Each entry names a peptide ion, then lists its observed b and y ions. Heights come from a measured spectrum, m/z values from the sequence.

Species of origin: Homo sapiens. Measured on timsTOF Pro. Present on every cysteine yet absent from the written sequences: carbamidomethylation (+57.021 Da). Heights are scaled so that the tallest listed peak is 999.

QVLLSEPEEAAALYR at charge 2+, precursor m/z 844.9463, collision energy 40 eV
228.134(999) = b2
341.218(310) = b3
451.266(356) = y3
454.302(617) = b4
522.303(526) = y4
541.334(437) = b5
593.341(405) = y5
664.378(724) = y6
670.377(490) = b6
793.420(432) = y7
896.472(396) = b8
922.463(266) = y8
1019.516(977) = y9
1025.515(180) = b9
1148.558(261) = y10
1167.589(122) = b11
1235.590(410) = y11
1238.626(211) = b12
1348.674(211) = y12
1351.710(40) = b13
1461.758(185) = y13

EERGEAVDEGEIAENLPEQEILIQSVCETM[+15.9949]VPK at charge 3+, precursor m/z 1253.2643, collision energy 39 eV
490.269(999) = y4
693.313(812) = b13(2+)
771.363(518) = b7
871.397(660) = b16(2+)
880.390(580) = y7
979.459(384) = y8
984.445(731) = b18(2+)
1122.566(785) = y19(2+)
1226.080(687) = b22(2+)
1282.622(883) = b23(2+)

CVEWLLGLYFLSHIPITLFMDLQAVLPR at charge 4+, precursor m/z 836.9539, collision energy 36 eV
260.106(999) = b2
272.172(959) = y2
385.256(288) = y3
484.324(791) = y4
555.361(871) = y5
575.228(368) = b4
683.420(903) = y6
688.312(176) = b5
796.504(344) = y7
801.396(184) = b6
809.908(815) = b13(2+)
866.450(536) = b14(2+)
911.531(616) = y8
971.502(791) = b8
971.518(687) = b16(2+)

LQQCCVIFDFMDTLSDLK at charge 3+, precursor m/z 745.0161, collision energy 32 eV
462.256(367) = y4
575.340(394) = y5
592.779(781) = y10(2+)
690.270(469) = b5
789.338(394) = b6
791.415(449) = y7
902.422(523) = b7
922.455(530) = y8
1069.523(999) = y9
1164.518(177) = b9
1184.550(299) = y10
1331.619(68) = y11

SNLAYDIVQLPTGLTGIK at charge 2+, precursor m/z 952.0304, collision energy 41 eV
202.082(123) = b2
260.197(91) = y2
315.166(274) = b3
317.218(84) = y3
386.203(578) = b4
418.266(250) = y4
531.350(38) = y5
549.267(382) = b5
588.372(79) = y6
664.294(396) = b6
689.419(142) = y7
777.378(302) = b7
786.472(999) = y8
876.446(206) = b8
899.556(392) = y9
1004.505(229) = b9
1027.615(483) = y10
1117.589(93) = b10
1126.683(268) = y11
1214.642(5) = b11
1239.767(92) = y12
1354.794(86) = y13
1517.857(65) = y14
1588.895(35) = y15

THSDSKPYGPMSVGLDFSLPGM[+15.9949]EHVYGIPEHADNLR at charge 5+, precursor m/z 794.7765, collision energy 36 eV
363.188(497) = y6(2+)
402.246(306) = y3
441.173(595) = b4
458.712(739) = b8(2+)
476.236(693) = y8(2+)
487.222(549) = b9(2+)
517.273(433) = y4
528.205(439) = b5
535.749(999) = b10(2+)
588.310(676) = y5
601.269(681) = b11(2+)
644.785(681) = b12(2+)
656.300(751) = b6
692.354(612) = y12(2+)
694.319(347) = b13(2+)
722.830(757) = b14(2+)
725.369(179) = y6
760.884(502) = y13(2+)
779.372(358) = b15(2+)
836.885(710) = b16(2+)
854.411(381) = y7
910.420(653) = b17(2+)
916.416(115) = b8
927.434(387) = y16(2+)
951.464(266) = y8
953.936(375) = b18(2+)
975.960(872) = y17(2+)
1070.490(254) = b10
1076.018(473) = y19(2+)
1121.570(329) = y10
1149.552(364) = y20(2+)
1284.633(127) = y11
1288.563(64) = b12
1294.083(843) = b24(2+)
1558.728(115) = b29(2+)

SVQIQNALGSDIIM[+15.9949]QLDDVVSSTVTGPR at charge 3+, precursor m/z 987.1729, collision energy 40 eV
315.166(999) = b3
529.309(722) = y5
630.357(353) = y6
717.389(261) = y7
804.421(515) = y8

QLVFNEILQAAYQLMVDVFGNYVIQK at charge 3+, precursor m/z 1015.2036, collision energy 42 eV
242.150(999) = b2
275.171(685) = y2
341.218(994) = b3
388.255(372) = y3
487.324(517) = y4
488.287(328) = b4
534.298(449) = y9(2+)
650.387(48) = y5
731.372(603) = b6
764.430(425) = y6
821.452(400) = y7
827.437(159) = y14(2+)
844.456(512) = b7
944.487(304) = y16(2+)
957.540(454) = b8
968.520(328) = y8
1044.035(444) = y18(2+)
1067.588(198) = y9
1085.599(222) = b9
1156.636(48) = b10
1182.615(217) = y10
1227.673(275) = b11
1281.684(290) = y11
1412.724(328) = y12

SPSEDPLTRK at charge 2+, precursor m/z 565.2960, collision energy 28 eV
272.124(571) = b3
516.194(924) = b5
517.346(415) = y4
613.246(435) = b6
614.398(999) = y5
729.425(652) = y6
827.378(347) = b8
858.468(652) = y7
945.500(306) = y8
983.479(619) = b9

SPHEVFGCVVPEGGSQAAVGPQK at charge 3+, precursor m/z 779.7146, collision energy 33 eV
275.171(316) = y2
372.224(287) = y3
429.246(309) = y4
451.194(239) = b4
457.695(174) = b8(2+)
507.229(500) = b9(2+)
528.314(106) = y5
550.262(216) = b5
556.763(329) = b10(2+)
599.351(219) = y6
605.290(528) = b11(2+)
613.312(999) = y13(2+)
662.846(625) = y14(2+)
670.388(297) = y7
697.330(219) = b6
698.322(319) = b13(2+)
754.352(155) = b7
798.447(235) = y8
869.896(261) = b17(2+)
885.479(235) = y9
914.383(219) = b8
942.500(190) = y10
983.460(100) = b20(2+)
999.522(229) = y11
1013.451(503) = b9
1112.519(261) = b10
1128.564(81) = y12
1225.617(103) = y13
1324.686(268) = y14

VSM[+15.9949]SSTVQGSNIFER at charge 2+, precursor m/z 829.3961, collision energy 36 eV
451.230(999) = y3
609.255(559) = b6
708.323(606) = b7
822.410(820) = y7
950.469(511) = y8
1207.562(166) = b12
1237.617(820) = y11

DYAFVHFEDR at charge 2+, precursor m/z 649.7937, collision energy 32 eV
279.098(920) = b2
290.146(198) = y2
350.135(999) = b3
419.188(136) = y3
497.203(140) = b4
566.257(788) = y4
596.271(112) = b5
703.316(658) = y5
733.330(125) = b6
802.384(639) = y6
880.399(70) = b7
949.453(250) = y7
1009.441(64) = b8
1020.490(368) = y8
1124.468(100) = b9

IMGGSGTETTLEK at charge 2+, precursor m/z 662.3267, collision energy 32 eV
245.132(999) = b2
389.239(472) = y3
490.287(70) = y4
591.335(170) = y5
821.425(178) = y7
878.447(619) = y8
965.479(759) = y9
1022.500(627) = y10
1079.521(581) = y11
1210.562(364) = y12

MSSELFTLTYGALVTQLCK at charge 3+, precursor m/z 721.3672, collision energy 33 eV
307.143(910) = y2
649.334(999) = y5
748.402(366) = y6
796.355(544) = b7
861.486(487) = y7
909.439(503) = b8
932.523(520) = y8
989.545(699) = y9
1152.608(560) = y10